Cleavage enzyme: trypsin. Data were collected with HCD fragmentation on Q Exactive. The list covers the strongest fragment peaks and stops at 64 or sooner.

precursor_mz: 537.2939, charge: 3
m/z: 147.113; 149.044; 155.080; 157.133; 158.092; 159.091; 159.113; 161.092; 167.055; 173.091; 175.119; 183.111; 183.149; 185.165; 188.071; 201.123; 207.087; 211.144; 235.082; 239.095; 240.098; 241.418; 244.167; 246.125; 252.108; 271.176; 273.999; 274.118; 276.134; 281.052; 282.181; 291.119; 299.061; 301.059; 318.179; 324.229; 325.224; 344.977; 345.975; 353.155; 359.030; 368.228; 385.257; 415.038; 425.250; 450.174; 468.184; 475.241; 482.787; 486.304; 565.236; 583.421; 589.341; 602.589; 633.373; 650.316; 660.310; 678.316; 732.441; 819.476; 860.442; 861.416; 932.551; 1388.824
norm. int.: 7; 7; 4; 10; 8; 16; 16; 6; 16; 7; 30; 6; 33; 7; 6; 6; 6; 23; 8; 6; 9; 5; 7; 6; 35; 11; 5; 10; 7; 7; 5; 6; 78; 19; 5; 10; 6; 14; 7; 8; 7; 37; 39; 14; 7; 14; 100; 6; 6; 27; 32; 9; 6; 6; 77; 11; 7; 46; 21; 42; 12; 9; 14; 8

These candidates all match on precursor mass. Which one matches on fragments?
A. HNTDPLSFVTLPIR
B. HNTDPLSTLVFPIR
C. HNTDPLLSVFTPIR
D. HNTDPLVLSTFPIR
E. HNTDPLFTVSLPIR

Selected: C, HNTDPLLSVFTPIR.

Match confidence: 0.99
Annotation: y1+ 175.119 | y3+ 385.257 | y4+ 486.304 | y5+ 633.373 | y6+ 732.441 | y7+ 819.476 | y8+ 932.551 | b2+ 252.108 | b3+ 353.155 | b4+ 468.184 | b5+ 565.236 | b6+ 678.316 | y1-NH3+ 158.092 | y2-NH3+ 271.176 | y3-NH3+ 368.228 | b2-NH3+ 235.082 | b4-H2O+ 450.174 | b5-H2O++ 274.118 | b6-H2O+ 660.310 | b8-NH3+ 861.416 | internal LS-H2O 183.111 | internal PL-CO 183.149 | internal LS 201.123 | internal PL 211.144 | internal PLL 324.229